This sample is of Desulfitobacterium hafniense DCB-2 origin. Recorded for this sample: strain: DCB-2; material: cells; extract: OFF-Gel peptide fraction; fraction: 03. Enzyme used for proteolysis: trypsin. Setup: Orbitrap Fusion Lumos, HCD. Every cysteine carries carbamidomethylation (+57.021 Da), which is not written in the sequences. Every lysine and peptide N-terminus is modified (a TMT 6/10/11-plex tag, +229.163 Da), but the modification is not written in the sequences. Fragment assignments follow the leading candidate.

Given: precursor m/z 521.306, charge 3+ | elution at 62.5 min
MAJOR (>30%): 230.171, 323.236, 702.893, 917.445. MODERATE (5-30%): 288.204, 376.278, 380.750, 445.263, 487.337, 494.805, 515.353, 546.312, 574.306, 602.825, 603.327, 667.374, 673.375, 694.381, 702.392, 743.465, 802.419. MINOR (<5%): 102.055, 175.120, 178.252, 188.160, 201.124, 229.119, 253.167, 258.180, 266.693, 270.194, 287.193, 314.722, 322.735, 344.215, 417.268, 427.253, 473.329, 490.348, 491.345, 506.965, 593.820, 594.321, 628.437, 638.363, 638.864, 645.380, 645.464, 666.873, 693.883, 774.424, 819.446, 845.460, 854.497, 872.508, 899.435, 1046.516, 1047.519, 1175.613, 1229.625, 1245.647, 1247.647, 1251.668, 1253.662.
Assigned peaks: 376.278 = y1 +K | 266.693 = y2++ +R | 645.464 = y3 +L | 323.236 = y3++ | 380.750 = y4++ +N[Deamidated] | 494.805 = y6++ +VE | 638.363 = y9++ +GTE | 287.193 = b1 +G | 344.215 = b2 +G | 445.263 = b3 +T | 574.306 = b4 +E | 673.375 = b5 +V | 802.419 = b6 +E | 917.445 = b7 +N[Deamidated] | 593.820 = b9++ +LR | 515.353 = y2-NH3 | 258.180 = y2-NH3++ | 628.437 = y3-NH3 | 314.722 = y3-NH3++ | 743.465 = y4-NH3 | 872.508 = y5-NH3 | 427.253 = b3-H2O | 899.435 = b7-H2O | 417.268 = a3 | 546.312 = a4 | 645.380 = a5 | 774.424 = a6 | 201.124 = int(EV-CO) | 229.119 = int(EV) | 270.194 = int(LR) | 102.055 = immonium E | 230.171 = cleaved tag | 638.864 = y9++ isotope
Assignment: GGTEVEN[Deamidated]LRK (confidence 0.99)
Monoisotopic mass: 1560.8877 Da
Backbone bonds with an ion: 9 of 9
Source protein: Small ribosomal subunit protein uS3 (rpsC, B8G1X2)
Residues: 79-88
Species: Desulfitobacterium hafniense
Residues whose order the peaks leave open: none